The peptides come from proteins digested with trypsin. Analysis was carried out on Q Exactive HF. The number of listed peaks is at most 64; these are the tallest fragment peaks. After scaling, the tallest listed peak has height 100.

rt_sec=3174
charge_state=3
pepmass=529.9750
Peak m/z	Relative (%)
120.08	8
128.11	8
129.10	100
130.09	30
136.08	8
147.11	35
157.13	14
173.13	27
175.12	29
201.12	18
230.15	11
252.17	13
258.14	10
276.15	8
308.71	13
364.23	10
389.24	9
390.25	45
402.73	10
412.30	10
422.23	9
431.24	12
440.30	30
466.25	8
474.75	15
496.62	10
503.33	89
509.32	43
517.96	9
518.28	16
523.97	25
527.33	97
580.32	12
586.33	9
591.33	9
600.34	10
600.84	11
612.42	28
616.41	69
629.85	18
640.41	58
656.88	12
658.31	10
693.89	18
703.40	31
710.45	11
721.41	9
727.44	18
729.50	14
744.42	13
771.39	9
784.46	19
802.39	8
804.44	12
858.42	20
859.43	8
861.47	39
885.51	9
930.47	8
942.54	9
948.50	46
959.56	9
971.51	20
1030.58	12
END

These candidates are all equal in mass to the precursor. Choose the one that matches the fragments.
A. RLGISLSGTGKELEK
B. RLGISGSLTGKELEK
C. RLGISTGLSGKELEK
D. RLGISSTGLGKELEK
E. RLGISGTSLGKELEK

Answer: A

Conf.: secure
Explained peaks: 129.10 (y1-H2O) | 130.09 (y1-NH3) | 147.11 (y1) | 173.13 (int(IS-CO)) | 201.12 (int(IS)) | 258.14 (y2-H2O) | 276.15 (y2) | 364.23 (b7++) | 389.24 (y3) | 402.73 (y7++) | 412.30 (a4) | 422.23 (y8-H2O++) | 431.24 (y8++) | 440.30 (b4) | 466.25 (y9-NH3++) | 474.75 (y9++) | 509.32 (b5-H2O) | 518.28 (y4) | 523.97 (precursor-H2O+++) | 527.33 (b5) | 591.33 (b12-H2O++) | 600.34 (b12++) | 600.84 (b12++ iso1) | 612.42 (a6) | 640.41 (b6) | 656.88 (b13++) | 703.40 (y6) | 721.41 (b14++) | 727.44 (b7) | 784.46 (b8) | 804.44 (y7) | 861.47 (y8) | 885.51 (b9) | 942.54 (b10) | 948.50 (y9)